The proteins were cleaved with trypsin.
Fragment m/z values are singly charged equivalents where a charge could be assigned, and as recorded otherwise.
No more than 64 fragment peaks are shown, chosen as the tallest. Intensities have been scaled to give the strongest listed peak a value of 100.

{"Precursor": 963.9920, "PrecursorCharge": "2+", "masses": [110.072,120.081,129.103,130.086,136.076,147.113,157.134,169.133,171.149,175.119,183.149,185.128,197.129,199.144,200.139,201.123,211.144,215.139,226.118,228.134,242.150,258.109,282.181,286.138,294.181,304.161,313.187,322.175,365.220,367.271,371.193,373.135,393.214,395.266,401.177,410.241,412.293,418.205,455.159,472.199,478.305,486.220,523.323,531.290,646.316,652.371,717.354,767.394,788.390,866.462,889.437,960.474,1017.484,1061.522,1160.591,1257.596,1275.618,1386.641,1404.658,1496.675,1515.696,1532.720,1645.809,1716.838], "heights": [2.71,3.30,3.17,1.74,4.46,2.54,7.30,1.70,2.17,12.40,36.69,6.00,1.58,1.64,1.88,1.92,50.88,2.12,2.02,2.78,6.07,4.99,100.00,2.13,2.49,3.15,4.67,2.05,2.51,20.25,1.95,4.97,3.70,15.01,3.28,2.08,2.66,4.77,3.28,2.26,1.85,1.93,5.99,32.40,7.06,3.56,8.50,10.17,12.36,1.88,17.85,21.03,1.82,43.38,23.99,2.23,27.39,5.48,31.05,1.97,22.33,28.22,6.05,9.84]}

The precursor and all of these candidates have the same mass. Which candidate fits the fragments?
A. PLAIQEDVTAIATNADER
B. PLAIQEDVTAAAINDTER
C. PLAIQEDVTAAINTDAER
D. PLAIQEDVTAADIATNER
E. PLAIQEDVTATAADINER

E. Matched b and y fragment ions: 18 for A, 18 for B, 18 for C, 19 for D and 23 for E.

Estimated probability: 0.99
Interpreted peaks: [(175.119, "y1"), (304.161, "y2"), (418.205, "y3"), (531.290, "y4"), (646.316, "y5"), (717.354, "y6"), (788.390, "y7"), (889.437, "y8"), (960.474, "y9"), (1061.522, "y10"), (1160.591, "y11"), (1275.618, "y12"), (1404.658, "y13"), (1532.720, "y14"), (1645.809, "y15"), (1716.838, "y16"), (211.144, "b2"), (282.181, "b3"), (395.266, "b4"), (523.323, "b5"), (652.371, "b6"), (767.394, "b7"), (866.462, "b8"), (401.177, "y3-NH3"), (1257.596, "y12-H2O"), (1386.641, "y13-H2O"), (1515.696, "y14-NH3"), (183.149, "a2"), (367.271, "a4"), (157.134, "internal LA-CO"), (185.128, "internal LA"), (200.139, "internal IN-CO"), (201.123, "internal VT"), (228.134, "internal IN"), (242.150, "internal IQ"), (258.109, "internal QE"), (313.187, "internal AIQ"), (371.193, "internal IQE"), (373.135, "internal QED"), (486.220, "internal IQED")]